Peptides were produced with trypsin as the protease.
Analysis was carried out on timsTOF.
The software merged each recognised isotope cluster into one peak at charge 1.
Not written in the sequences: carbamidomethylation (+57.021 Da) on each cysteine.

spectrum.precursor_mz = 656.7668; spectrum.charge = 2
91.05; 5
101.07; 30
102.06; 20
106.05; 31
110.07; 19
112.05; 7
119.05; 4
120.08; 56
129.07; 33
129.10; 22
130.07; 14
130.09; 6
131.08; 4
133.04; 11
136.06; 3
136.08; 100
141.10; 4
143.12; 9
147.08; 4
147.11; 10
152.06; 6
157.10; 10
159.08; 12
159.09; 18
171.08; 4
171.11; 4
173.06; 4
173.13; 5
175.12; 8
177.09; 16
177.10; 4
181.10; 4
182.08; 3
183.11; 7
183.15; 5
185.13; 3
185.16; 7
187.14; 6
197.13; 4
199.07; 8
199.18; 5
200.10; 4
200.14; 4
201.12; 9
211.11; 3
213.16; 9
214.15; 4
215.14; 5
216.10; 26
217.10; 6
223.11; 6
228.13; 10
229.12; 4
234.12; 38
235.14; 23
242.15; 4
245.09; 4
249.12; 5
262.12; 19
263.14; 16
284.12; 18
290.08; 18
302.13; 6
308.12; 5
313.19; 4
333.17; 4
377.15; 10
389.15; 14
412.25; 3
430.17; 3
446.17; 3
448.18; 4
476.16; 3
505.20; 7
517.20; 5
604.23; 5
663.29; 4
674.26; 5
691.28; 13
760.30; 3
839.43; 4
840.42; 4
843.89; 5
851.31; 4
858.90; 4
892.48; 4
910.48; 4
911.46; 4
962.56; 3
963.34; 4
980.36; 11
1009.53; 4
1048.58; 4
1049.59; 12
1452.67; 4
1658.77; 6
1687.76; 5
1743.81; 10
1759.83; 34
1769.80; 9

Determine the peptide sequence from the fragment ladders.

Given a precursor m/z of 656.7668 and a charge of 2+, the neutral mass equals 1311.519 Da.

y fragments, read from the C-terminus, starting with one water and one proton (19.018):
y1 106.05: +87.03 = S
y2 177.09: +71.04 = A
y4 333.17: +156.08 = possibly G + V
Beyond the last y ion, up to the whole peptide (MH+): 979.36 = an unresolved gap

b ions read from the N-terminal end; the starting point is a proton (1.007):
b2 262.12: +261.11 = possibly F + N
b3 377.15: +115.03 = D
b4 448.18: +71.03 = A
b5 505.20: +57.02 = G
b6 691.28: +186.08 = W
b7 851.31: +160.03 = C(+57.02)
b8 980.36: +129.05 = E

Putting the steps together: <261.11>DAGWCE<156.08>AS. This is not a full sequence.

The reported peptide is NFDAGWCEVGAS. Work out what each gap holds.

Gap 261.11 -> NF (261.111)
Gap 156.08 -> VG (156.090)
The whole peptide comes to 1311.519 Da, against 1311.519 measured.

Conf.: firm, 99%
Labelled peaks: 106.05 y1+; 177.09 y2+; 333.17 y4+; 262.12 b2+; 377.15 b3+; 448.18 b4+; 505.20 b5+; 691.28 b6+; 851.31 b7+; 980.36 b8+; 159.08 y2-H2O+; 216.10 y3-H2O+; 604.23 y6-H2O+; 245.09 b2-NH3+; 430.17 b4-H2O+; 674.26 b6-NH3+; 963.34 b8-NH3+; 234.12 a2+; 663.29 a6+; 228.13 VGA internal; 389.15 CEV internal; 446.17 CEVG internal; 476.16 WCE internal; 102.06 Imm-E; 120.08 Imm-F; 133.04 Imm-C(cam); 159.09 Imm-W; 217.10 y3-H2O+ isotope